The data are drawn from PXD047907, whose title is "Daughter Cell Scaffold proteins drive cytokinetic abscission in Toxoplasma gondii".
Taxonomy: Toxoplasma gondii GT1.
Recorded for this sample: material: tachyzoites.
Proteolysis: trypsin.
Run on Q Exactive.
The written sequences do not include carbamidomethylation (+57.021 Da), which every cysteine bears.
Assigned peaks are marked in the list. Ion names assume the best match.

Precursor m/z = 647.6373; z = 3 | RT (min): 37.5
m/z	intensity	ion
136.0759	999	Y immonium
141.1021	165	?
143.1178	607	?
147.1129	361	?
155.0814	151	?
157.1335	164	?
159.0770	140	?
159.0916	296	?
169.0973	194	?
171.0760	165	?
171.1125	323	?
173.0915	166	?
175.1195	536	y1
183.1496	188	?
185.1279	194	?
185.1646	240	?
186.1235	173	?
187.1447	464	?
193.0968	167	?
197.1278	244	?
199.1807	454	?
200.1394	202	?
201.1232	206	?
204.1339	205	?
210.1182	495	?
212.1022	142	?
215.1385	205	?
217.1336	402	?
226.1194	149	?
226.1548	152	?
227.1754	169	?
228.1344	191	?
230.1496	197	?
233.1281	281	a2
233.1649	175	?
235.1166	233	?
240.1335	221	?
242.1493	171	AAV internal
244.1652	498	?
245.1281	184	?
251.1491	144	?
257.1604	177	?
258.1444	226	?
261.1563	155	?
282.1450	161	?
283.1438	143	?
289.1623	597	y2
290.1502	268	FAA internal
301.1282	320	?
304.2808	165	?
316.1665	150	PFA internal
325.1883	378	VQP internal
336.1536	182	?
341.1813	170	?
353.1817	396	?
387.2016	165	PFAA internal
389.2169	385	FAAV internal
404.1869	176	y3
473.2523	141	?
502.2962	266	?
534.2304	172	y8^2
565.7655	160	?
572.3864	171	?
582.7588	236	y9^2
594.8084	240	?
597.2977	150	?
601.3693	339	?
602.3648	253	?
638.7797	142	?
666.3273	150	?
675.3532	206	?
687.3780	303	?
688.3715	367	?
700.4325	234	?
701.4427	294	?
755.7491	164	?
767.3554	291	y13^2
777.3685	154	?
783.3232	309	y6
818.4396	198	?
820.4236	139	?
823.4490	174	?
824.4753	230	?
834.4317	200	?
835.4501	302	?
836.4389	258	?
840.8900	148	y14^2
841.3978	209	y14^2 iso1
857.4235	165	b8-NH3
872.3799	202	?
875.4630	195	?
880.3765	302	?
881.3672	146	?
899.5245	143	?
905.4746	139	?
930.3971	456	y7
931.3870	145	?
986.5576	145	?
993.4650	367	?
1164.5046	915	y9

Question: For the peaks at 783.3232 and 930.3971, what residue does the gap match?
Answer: Taking the difference yields 147.0739, in agreement with phenylalanine (F), residue mass 147.0684.

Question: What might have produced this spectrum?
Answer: YPFAAVQPHFYTDDNR 99%

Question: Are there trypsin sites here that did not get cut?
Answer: No missed sites.

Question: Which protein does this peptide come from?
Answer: tRNA binding domain-containing protein (TGGT1_223140, S7UK62), residues 430 to 445.

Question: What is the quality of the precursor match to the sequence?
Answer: Taking 647.6357 as the calculated m/z, the error equals +2.4 ppm.

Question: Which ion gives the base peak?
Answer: Peak at m/z 136.0759, assigned Y immonium: the immonium ion of tyrosine.